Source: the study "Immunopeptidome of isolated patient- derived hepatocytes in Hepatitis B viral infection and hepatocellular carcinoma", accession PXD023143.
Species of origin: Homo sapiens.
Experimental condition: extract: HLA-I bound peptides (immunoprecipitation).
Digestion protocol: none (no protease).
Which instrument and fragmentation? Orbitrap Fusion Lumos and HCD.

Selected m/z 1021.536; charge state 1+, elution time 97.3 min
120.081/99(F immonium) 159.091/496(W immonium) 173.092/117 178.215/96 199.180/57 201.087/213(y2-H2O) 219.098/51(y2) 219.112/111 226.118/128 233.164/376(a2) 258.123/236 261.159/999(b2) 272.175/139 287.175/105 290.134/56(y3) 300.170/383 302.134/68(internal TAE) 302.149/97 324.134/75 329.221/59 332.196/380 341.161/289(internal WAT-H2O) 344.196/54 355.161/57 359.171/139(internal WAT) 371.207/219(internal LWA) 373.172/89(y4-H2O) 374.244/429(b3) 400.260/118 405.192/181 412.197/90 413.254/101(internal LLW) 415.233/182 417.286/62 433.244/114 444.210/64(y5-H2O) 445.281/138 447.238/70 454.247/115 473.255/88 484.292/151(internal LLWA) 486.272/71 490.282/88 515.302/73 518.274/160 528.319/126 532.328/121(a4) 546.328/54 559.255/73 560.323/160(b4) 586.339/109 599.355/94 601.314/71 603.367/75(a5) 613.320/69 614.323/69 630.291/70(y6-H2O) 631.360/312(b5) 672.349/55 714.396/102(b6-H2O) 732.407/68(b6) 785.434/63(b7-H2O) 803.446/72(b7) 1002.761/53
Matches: {"FLLWATAEA": "99%"}
Elemental formula: C50H72N10O13
Calculated monoisotopic mass: 1020.5280 Da
Share of listed intensity explained: 53%
Organism: Homo sapiens
Precursor neutral mass: 1020.529 Da